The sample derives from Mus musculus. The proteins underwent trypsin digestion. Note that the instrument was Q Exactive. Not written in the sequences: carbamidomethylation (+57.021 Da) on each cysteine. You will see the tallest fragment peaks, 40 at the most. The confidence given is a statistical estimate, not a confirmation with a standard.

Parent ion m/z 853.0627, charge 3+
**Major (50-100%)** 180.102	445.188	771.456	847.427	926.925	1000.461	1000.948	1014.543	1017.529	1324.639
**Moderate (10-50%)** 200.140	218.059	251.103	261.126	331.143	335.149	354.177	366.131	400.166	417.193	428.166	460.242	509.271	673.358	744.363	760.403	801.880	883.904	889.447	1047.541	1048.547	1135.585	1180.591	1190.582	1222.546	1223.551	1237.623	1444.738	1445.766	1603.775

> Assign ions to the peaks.
y4 = 460.242, y6 +GR = 673.358, y7 +S = 760.403, y8 +S = 847.427, y10 +GI = 1017.529, y10^2 = 509.271, y11 +Y = 1180.591, y12 +G = 1237.623, y13 +S = 1324.639, y14^2 +Y = 744.363, y15^2 +D = 801.880, y17^2 +SY = 926.925, y18^2 +F = 1000.461, y22^2 = 1222.546, b3 +IGC = 331.143, b4 +N = 445.188, b4-NH3 = 428.166, a4 = 417.193, int(GC) = 218.059, int(SY) = 251.103, int(SYD) = 366.131

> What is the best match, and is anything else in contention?
1) IGCNIFSYDYSGYGISSGRPSEK (0.99)